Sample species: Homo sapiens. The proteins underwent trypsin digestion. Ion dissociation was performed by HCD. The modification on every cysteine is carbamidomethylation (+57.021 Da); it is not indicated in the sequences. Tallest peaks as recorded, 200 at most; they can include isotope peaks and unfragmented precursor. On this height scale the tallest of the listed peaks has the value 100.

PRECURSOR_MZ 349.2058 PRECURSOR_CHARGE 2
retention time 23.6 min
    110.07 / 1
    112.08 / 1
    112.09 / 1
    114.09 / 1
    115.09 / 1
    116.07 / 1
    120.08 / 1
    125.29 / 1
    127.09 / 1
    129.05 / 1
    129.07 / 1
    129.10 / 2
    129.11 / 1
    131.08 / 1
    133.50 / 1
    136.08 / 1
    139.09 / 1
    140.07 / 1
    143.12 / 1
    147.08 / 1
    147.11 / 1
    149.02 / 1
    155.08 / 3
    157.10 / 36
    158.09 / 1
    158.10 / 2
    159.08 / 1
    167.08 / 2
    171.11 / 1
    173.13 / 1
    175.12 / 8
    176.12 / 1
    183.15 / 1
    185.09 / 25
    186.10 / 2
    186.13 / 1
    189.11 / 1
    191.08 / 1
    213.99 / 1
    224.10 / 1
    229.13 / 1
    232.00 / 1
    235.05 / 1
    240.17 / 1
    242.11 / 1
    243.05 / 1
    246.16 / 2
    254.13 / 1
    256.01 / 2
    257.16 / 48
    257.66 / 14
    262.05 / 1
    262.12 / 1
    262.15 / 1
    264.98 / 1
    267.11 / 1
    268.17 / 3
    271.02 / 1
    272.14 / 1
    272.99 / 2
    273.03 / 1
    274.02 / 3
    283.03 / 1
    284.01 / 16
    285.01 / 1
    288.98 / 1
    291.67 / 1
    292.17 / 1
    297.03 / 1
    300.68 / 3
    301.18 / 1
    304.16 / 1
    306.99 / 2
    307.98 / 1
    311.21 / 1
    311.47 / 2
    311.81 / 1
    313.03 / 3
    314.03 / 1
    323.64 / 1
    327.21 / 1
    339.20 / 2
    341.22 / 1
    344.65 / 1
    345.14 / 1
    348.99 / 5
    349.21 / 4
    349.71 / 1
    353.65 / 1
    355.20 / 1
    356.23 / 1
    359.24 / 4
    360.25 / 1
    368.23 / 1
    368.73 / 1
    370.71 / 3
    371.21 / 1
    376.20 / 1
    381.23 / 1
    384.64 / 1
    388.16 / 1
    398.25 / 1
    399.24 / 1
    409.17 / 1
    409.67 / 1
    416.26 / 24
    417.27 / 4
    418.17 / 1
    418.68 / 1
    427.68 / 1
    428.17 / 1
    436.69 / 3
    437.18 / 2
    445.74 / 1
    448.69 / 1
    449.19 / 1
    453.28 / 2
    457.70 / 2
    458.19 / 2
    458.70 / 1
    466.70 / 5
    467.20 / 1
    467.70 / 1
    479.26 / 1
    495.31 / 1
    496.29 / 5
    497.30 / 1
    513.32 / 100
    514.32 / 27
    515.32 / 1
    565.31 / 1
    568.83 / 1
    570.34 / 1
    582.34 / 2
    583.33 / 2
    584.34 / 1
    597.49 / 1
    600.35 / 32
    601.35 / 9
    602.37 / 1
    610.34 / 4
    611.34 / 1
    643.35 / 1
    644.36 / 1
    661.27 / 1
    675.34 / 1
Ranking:
- PSPGLAR	almost certain
Chemical formula: C30H52N10O9; Calculated monoisotopic mass: 696.3919 Da; Precursor error: +7.4 ppm; Intensity explained: 78%; Backbone bonds with an ion: 6 of 6; From protein: TRAF3-interacting JNK-activating modulator (TRAF3IP3, Q9Y228); Species: Homo sapiens; Measured neutral mass: 696.397 Da
Explained peaks:
imm. R-17: 112.09
internal PG-28: 127.09
internal GL-28: 143.12
internal PG: 155.08
a2: 157.10
y1-17: 158.09
a2 iso1: 158.10
b2-18: 167.08
internal GL: 171.11
y1: 175.12
y1 iso1: 176.12
b2: 185.09
b2 iso1: 186.10
internal SPG-18: 224.10
y2-17: 229.13
internal SPG: 242.11
y2: 246.16
y5^2: 257.16
y5^2 iso1: 257.66
internal PGL: 268.17
y6-18^2: 291.67
y6-18^2 iso1: 292.17
y6^2: 300.68
y6^2 iso1: 301.18
internal PGLA: 339.20
precursor^2: 349.21
precursor^2 iso1: 349.71
internal SPGL: 355.20
y3: 359.24
y3 iso1: 360.25
y4-17: 399.24
y4: 416.26
y4 iso1: 417.27
y5-17: 496.29
y5-17 iso1: 497.30
y5: 513.32
y5 iso1: 514.32
y5 iso2: 515.32
y6-18: 582.34
y6-17: 583.33
y6-17 iso1: 584.34
y6: 600.35
y6 iso1: 601.35